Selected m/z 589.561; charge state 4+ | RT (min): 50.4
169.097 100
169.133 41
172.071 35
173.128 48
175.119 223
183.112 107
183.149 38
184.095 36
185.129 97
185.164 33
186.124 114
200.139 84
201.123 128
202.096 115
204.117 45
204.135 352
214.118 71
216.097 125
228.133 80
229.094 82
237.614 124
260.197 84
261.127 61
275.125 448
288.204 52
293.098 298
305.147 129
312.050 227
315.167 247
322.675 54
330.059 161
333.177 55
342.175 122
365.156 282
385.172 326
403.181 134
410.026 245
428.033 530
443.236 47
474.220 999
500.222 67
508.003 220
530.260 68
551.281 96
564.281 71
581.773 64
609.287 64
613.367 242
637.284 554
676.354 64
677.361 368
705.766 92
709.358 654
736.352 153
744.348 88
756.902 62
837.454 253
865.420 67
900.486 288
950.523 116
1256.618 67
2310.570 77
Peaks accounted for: {"204.135": "y2", "333.177": "y3", "551.281": "y5", "709.358": "y7", "837.454": "y8", "950.523": "y9", "275.125": "b2", "403.181": "b3", "202.096": "b3^2", "474.220": "b4", "237.614": "b4^2", "637.284": "b5", "736.352": "b6", "186.124": "y2-18", "315.167": "y3-18", "385.172": "b3-18", "609.287": "a5", "173.128": "int VT-28", "183.112": "int VT-18", "200.139": "int NL-28", "201.123": "int VT", "216.097": "int TN", "228.133": "int NL", "229.094": "int NN", "342.175": "int NLN", "500.222": "int HQAY"}
Interpretation: HHQAYVTNLNNLIKGTAFEGK
Probability correct: 99%
Mods: none
Chemical formula: C105H163N31O31
Calculated monoisotopic mass: 2354.2131 Da
Explained intensity: 54%
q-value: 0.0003
Order not shown by the fragments: T7-L12, G15-T16, A17-F18, G20-K21

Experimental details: Protease for the digest: trypsin.